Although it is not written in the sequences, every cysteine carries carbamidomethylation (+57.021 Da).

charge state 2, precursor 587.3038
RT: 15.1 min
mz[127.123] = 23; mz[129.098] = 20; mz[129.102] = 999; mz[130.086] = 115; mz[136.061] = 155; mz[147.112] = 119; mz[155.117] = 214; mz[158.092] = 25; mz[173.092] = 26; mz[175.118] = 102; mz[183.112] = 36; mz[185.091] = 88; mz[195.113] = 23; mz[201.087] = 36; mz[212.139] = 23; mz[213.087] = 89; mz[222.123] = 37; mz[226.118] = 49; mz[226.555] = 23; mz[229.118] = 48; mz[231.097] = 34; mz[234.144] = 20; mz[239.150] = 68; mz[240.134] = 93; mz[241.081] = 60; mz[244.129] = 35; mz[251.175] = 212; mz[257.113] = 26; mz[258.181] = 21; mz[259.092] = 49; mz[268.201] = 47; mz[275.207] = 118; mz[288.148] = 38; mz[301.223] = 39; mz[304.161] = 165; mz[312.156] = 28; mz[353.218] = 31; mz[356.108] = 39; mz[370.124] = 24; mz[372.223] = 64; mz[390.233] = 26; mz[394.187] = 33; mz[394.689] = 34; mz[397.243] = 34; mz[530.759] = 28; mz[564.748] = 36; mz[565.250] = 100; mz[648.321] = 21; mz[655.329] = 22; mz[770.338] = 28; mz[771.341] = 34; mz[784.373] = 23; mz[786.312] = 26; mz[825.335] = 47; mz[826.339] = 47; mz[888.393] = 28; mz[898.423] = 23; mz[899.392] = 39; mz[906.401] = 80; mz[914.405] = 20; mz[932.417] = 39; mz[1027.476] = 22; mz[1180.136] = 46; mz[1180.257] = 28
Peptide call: [Delta:H(2)C(2)]-LKEEEEDKK, medium, 70%
Measured neutral mass: 1172.593 Da
Ions assigned:
129.10: y1-H2O+
130.09: y1-NH3+
147.11: y1+
251.18: b2-NH3+
258.18: y2-NH3+
268.20: b2+
275.21: y2+
372.22: y3-H2O+
390.23: y3+
397.24: b3+
648.32: y5+
655.33: b5+
784.37: b6+
888.39: y7-H2O+
899.39: b7+
906.40: y7+

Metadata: The analysed material came from Homo sapiens. Sample details: strain: OCI-AML5; material: cells. Proteolysis: trypsin. Instrument and fragmentation method: Q Exactive HF, HCD.